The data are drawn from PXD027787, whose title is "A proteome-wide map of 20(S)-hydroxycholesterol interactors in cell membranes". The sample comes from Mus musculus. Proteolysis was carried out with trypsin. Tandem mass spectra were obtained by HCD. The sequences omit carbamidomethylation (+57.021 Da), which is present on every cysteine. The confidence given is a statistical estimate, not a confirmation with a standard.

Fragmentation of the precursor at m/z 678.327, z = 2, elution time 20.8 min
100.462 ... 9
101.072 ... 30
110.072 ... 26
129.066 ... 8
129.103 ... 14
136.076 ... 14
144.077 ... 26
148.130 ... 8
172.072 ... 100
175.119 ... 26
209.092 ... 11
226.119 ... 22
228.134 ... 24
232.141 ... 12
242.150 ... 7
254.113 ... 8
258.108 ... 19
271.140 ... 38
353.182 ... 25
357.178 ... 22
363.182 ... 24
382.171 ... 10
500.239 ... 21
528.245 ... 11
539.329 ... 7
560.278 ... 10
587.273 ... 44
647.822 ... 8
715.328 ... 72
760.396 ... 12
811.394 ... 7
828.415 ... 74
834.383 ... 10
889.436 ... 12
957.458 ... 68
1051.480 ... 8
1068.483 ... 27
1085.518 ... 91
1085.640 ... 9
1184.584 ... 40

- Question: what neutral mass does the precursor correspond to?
  Mass (neutral) 1354.639 Da, computed as (m/z − 1.00728) × 2.

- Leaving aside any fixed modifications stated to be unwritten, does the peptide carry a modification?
  Yes, the peptide bears carbamylation on the N-terminus.

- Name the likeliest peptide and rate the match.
  - (carb)-QVQEIQSHMGR, 0.85

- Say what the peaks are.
  y1 +R (175.12); y2 +G (232.14); y3 +M (363.18); y4 +H (500.24); y5 +S (587.27); y6 +Q (715.33); y7 +I (828.42); y8 +E (957.46); y9 +Q (1085.52); y10 +V (1184.58); b1 +(carb)-Q (172.07); b2 +V (271.14); b4 +QE (528.25); y7-NH3 (811.39); y9-NH3 (1068.48); b2-NH3 (254.11); b3-NH3 (382.17); a1 (144.08); int VQ (228.13); int IQ (242.15); int QE (258.11); int VQE (357.18); imm(Q) (101.07); imm(H) (110.07)